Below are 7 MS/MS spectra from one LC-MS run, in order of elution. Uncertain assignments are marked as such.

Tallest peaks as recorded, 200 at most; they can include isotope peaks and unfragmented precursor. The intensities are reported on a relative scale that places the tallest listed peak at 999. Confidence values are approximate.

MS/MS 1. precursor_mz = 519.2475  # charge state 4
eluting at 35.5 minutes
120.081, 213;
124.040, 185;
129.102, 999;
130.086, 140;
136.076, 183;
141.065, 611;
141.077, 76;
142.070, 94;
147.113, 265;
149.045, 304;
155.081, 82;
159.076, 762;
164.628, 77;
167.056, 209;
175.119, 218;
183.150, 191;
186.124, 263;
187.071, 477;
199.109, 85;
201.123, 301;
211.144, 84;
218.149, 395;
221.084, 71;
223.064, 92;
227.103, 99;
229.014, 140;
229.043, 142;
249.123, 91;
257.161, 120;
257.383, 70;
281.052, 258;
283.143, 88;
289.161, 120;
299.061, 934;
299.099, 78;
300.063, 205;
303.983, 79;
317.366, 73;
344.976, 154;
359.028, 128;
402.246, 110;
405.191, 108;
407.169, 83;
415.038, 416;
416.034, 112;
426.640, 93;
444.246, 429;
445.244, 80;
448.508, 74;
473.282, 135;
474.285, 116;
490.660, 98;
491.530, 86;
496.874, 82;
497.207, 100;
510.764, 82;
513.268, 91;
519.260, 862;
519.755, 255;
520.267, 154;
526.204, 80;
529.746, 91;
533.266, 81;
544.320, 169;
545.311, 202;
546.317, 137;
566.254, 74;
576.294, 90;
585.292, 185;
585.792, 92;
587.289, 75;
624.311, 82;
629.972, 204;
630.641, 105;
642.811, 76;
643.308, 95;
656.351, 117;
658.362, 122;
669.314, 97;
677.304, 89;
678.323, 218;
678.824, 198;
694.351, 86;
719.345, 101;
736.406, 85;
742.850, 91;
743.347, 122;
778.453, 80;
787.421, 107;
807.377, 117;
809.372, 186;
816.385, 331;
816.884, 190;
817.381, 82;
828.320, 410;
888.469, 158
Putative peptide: GEAGKFEAN(+0.98)GSHTEITPEAK [98%]
Formula: C88H136N24O34
Backbone bonds with an ion: 13 of 19
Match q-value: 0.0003
Neutral mass: 2072.961 Da
Order not fixed by the main ion series: G1-E2, A3-G4, G10-S11, E14-T16, P17-E18
Interpreted peaks: 147.113 = y(1)+, 218.149 = y(2)+, 444.246 = y(4)+, 787.421 = y(7)+, 888.469 = y(8)+, 513.268 = y(9)++, 585.292 = y(11)++, 642.811 = y(12)++, 678.323 = y(13)++, 742.850 = y(14)++, 816.385 = y(15)++, 587.289 = y(16)+++, 629.972 = y(18)+++, 187.071 = b(2)+, 719.345 = b(7)+, 129.102 = y(1)-H2O+, 130.086 = y(1)-NH3+, 201.123 = y(2)-NH3+, 576.294 = y(11)-H2O++, 669.314 = y(13)-H2O++, 807.377 = y(15)-H2O++, 159.076 = a(2)+, 257.161 = internal AGK, 120.081 = immonium F, 585.792 = y(11)++ isotope, 643.308 = y(12)++ isotope, 678.824 = y(13)++ isotope, 743.347 = y(14)++ isotope, 816.884 = y(15)++ isotope, 817.381 = y(15)++ 2nd isotope

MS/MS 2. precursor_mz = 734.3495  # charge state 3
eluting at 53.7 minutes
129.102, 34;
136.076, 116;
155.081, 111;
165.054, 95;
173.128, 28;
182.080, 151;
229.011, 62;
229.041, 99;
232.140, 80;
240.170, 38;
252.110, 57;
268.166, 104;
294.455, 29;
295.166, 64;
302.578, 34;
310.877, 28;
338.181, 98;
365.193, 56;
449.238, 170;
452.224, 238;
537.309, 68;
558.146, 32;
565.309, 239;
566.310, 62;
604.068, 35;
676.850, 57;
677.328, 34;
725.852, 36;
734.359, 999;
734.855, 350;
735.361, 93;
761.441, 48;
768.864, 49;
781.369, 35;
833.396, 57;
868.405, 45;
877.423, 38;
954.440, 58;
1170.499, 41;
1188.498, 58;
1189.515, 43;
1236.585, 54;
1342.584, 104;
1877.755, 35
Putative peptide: TVHNIPVTSNKDDDESPGLY [90%]
Formula: C94H145N25O36
Backbone bonds with an ion: 8 of 19
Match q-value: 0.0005
Neutral mass: 2200.027 Da
Order not fixed by the main ion series: T1-H3, P6-D14, P17-G18
Interpreted peaks: 182.080 = y(1)+, 295.166 = y(2)+, 449.238 = y(4)+, 338.181 = b(3)+, 452.224 = b(4)+, 565.309 = b(5)+, 768.864 = b(14)++, 833.396 = b(15)++, 173.128 = a(2)+, 155.081 = internal PG, 252.110 = internal HN, 268.166 = internal PGL, 365.193 = internal HNI, 136.076 = immonium Y, 566.310 = b(5)+ isotope

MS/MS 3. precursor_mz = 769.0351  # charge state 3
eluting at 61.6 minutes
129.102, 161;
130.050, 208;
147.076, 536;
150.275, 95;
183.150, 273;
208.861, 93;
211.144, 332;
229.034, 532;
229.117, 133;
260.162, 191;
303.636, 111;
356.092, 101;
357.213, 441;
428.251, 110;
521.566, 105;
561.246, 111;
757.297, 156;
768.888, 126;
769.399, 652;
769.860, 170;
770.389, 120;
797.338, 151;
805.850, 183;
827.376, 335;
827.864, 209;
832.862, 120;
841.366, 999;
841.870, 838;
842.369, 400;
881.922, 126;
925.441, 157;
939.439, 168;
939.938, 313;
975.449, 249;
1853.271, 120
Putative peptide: (+57.02)-DGKWQNVHFHC(+57.02)SGAPVAPLQ [10%]; DGK(+57.02)WQNVHFHC(+57.02)SGAPVAPLQ [10%]; DGKWQNVH(+57.02)FHC(+57.02)SGAPVAPLQ [5%]; DGKWQNVHFH(+57.02)C(+57.02)SGAPVAPLQ [5%]; none of these [70%]
Neutral mass: 2304.083 Da
Interpreted peaks for the first candidate: 147.076 = y(1)+, 260.162 = y(2)+, 357.213 = y(3)+, 428.251 = y(4)+, 805.850 = b(13)++, 841.366 = b(14)++, 130.050 = y(1)-NH3+, 797.338 = b(13)-NH3++, 832.862 = b(14)-NH3++, 183.150 = internal PL-CO, 211.144 = internal PL, 841.870 = b(14)++ isotope, 842.369 = b(14)++ 2nd isotope

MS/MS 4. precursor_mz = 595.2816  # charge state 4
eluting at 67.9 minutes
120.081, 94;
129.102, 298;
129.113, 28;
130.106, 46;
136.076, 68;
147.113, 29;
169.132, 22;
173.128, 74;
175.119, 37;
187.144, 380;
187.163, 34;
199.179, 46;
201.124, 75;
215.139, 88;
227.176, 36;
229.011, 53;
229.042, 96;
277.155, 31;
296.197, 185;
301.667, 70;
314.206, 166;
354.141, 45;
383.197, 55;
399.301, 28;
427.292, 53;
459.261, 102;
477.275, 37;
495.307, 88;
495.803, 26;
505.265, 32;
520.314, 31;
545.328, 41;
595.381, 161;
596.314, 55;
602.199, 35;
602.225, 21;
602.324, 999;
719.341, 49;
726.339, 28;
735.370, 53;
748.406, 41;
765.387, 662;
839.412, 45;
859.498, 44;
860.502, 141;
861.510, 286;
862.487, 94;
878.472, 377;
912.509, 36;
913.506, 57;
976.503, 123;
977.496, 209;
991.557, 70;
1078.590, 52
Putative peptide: (+57.02)-VVMKSYLSGMPEC(+57.02)KFGMNDK [30%]; none of these [70%]
Neutral mass: 2377.097 Da
Interpreted peaks: 147.113 = y(1)+, 602.324 = b(5)+, 301.667 = b(5)++, 765.387 = b(6)+, 383.197 = b(6)++, 878.472 = b(7)+, 129.102 = a(1)+, 120.081 = immonium F, 136.076 = immonium Y, 130.106 = a(1)+ isotope

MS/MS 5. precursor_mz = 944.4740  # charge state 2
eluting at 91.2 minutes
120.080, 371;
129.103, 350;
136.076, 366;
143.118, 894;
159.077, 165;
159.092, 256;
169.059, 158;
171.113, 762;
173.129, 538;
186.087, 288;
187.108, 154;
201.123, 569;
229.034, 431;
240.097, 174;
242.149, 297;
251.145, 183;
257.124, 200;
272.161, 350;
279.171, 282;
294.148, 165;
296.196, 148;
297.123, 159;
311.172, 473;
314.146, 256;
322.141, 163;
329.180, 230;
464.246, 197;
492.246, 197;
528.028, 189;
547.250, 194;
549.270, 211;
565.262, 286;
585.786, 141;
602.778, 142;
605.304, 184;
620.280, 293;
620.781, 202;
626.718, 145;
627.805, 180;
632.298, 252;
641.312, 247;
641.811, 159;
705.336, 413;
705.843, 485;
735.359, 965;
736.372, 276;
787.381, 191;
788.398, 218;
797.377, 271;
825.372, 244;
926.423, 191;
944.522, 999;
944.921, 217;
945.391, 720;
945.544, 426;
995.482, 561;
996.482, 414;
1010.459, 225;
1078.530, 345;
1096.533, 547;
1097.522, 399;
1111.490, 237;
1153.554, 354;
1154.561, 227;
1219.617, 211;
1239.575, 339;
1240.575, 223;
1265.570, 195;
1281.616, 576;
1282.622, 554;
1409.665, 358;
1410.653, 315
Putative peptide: AVTGYKDPYTGQQISLF [99%]
Formula: C87H130N20O27
Backbone bonds with an ion: 11 of 16
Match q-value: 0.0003
Neutral mass: 1886.933 Da
Order not fixed by the main ion series: A1-V2, K6-D7, P8-Y9, I14-S15, L16-F17
Interpreted peaks: 279.171 = y(2)+, 171.113 = b(2)+, 272.161 = b(3)+, 329.180 = b(4)+, 492.246 = b(5)+, 735.359 = b(7)+, 995.482 = b(9)+, 1096.533 = b(10)+, 1153.554 = b(11)+, 1281.616 = b(12)+, 641.312 = b(12)++, 1409.665 = b(13)+, 705.336 = b(13)++, 311.172 = b(4)-H2O+, 1078.530 = b(10)-H2O+, 632.298 = b(12)-H2O++, 143.118 = a(2)+, 159.077 = internal TG, 173.129 = internal VT-CO, 186.087 = internal GQ, 201.123 = internal VT, 242.149 = internal QI, 257.124 = internal QQ, 314.146 = internal GQQ, 322.141 = internal TGY, 547.250 = internal PYTGQ, 120.080 = immonium F, 136.076 = immonium Y, 641.811 = b(12)++ isotope, 705.843 = b(13)++ isotope, 996.482 = b(9)+ isotope, 1154.561 = b(11)+ isotope, 1282.622 = b(12)+ isotope

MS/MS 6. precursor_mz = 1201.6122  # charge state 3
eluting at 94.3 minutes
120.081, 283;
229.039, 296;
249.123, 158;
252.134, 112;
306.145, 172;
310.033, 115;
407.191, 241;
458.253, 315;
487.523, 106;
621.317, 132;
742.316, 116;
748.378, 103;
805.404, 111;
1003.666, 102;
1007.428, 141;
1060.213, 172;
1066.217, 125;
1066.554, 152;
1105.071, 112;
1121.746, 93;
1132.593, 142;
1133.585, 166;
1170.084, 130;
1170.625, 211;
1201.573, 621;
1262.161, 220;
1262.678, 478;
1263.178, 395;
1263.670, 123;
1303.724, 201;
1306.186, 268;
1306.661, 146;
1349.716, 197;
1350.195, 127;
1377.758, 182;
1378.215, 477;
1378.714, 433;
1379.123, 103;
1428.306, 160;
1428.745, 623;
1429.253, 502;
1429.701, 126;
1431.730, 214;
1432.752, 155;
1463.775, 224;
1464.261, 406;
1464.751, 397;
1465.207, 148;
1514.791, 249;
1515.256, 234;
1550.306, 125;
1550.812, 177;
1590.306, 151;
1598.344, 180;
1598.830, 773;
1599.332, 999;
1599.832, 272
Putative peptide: SAFTPATATGSSPSPVLGQ(+0.98)GEKVEGLQAQALYPWR [35%]; SAFTPATATGSSPSPVLGQGEKVEGLQAQ(+0.98)ALYPWR [25%]; SAFTPATATGSSPSPVLGQGEKVEGLQ(+0.98)AQALYPWR [20%]; none of these [20%]
Neutral mass: 3601.815 Da
Interpreted peaks for the first candidate: 458.253 = y(3)+, 621.317 = y(4)+, 1132.593 = y(9)+, 1431.730 = y(12)+, 1170.625 = y(21)++, 1262.678 = y(23)++, 1306.186 = y(24)++, 1349.716 = y(25)++, 1378.215 = y(26)++, 1428.745 = y(27)++, 1514.791 = y(29)++, 1550.306 = y(30)++, 1598.830 = y(31)++, 306.145 = b(3)+, 407.191 = b(4)+, 1590.306 = y(31)-NH3++, 249.123 = internal FT, 120.081 = immonium F, 1263.178 = y(23)++ isotope, 1263.670 = y(23)++ 2nd isotope, 1378.714 = y(26)++ isotope, 1429.253 = y(27)++ isotope, 1550.812 = y(30)++ isotope, 1599.332 = y(31)++ isotope, 1599.832 = y(31)++ 2nd isotope

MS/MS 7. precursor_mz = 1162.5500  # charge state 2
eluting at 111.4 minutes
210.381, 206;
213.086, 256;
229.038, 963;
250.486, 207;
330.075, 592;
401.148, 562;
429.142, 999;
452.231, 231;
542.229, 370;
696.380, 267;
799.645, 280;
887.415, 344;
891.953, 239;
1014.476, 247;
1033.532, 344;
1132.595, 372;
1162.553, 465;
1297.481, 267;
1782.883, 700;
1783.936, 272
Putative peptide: C(+39.99)GEVLPDIDTLQIHVMDC(+57.02)II [40%]; none of these [60%]
Neutral mass: 2323.085 Da
Interpreted peaks: 887.415 = y(7)+, 1782.883 = y(15)+, 891.953 = y(15)++, 330.075 = b(3)+, 429.142 = b(4)+, 542.229 = b(5)+, 401.148 = a(4)+, 1162.553 = p++, 213.086 = internal PD

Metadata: Sample origin: Homo sapiens. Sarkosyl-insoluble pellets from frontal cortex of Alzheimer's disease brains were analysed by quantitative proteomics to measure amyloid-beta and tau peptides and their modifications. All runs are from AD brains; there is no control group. The sample: material: frontal cortex; clinical group: Alzheimer's disease. Peptides were generated by digestion with trypsin. The peptide ions were fragmented by HCD; the mass spectrometer was Orbitrap Eclipse.